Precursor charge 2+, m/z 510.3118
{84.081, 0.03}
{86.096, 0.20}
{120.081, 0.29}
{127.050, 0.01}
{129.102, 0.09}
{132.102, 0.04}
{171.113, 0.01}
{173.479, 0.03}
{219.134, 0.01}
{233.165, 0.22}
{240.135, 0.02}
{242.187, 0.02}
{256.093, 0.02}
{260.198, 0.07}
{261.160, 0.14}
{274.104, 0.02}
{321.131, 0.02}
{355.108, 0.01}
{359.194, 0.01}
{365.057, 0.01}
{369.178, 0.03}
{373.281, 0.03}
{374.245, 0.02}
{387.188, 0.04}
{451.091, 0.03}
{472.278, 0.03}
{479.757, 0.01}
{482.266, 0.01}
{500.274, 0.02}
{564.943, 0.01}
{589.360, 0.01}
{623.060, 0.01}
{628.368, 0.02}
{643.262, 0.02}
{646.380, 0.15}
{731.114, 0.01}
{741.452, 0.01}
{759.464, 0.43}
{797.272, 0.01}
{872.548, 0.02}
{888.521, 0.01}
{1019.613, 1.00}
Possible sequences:
1) FLLGSEIKL (confidence 0.99)
Mods: none
Formula: C49H82N10O13
Monoisotopic mass: 1018.6063 Da
Error: +2.7 ppm
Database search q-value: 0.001
Protein match: TBC1 domain family member 8B (TBC1D8B, Q0IIM8)
Position in protein: 190-198
Species: Homo sapiens
Ions assigned:
84.081 immonium K-NH3
86.096 immonium L/I
120.081 immonium F
132.102 y_1
171.113 internal-LG
233.165 a_2
242.187 y_2-H2O
256.093 internal-GSE-H2O
260.198 y_2
261.160 b_2
274.104 internal-GSE
373.281 y_3
374.245 b_3
387.188 internal-LGSE
589.360 y_5
628.368 y_6-H2O
646.380 y_6
741.452 y_7-H2O
759.464 y_7
872.548 y_8
888.521 b_8
1019.613 prec

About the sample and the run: The biological material was derived from Homo sapiens. Sample conditions: run type: fraction series; strain: SK-N-MC expressing HLA-A*02:01; material: cells; health: Ewing sarcoma; treatment: untreated; extract: HLA class I peptides (bb7.2 immunoprecipitation); fraction: 7. Was there a digestion step? No, the peptides were measured without protease treatment. Spectra from Orbitrap Fusion.